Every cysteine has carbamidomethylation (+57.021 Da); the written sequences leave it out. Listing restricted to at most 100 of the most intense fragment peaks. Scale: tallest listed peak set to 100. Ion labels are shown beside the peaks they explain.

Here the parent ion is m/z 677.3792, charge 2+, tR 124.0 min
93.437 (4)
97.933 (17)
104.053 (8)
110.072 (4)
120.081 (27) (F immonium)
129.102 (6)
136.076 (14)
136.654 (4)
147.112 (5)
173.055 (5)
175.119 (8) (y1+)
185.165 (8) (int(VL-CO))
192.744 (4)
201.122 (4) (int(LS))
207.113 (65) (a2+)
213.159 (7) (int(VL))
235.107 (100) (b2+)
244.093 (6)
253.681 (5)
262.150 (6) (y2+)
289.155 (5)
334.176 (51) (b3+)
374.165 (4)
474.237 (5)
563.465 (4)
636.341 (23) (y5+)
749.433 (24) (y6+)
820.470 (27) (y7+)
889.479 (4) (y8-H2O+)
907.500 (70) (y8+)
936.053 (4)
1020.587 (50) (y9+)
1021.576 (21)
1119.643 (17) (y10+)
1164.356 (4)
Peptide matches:
- SFVLSAINFISR 99%
PTMs: none; Theoretical neutral mass: 1352.7452 Da; Precursor error: -1.0 ppm; Bond coverage: 8 of 11; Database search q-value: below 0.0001; Source protein: Transmembrane protein 33 (NEMVEDRAFT_v1g107256, A7S746); Taxon: Nematostella vectensis; Observed mass: 1352.744 Da; Order taken from the database: S1-F2, N8-I10

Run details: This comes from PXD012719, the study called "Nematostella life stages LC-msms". The specimen is from Nematostella vectensis. Digestion protease: trypsin. Peptides were fragmented with HCD and the spectra were recorded on Q Exactive.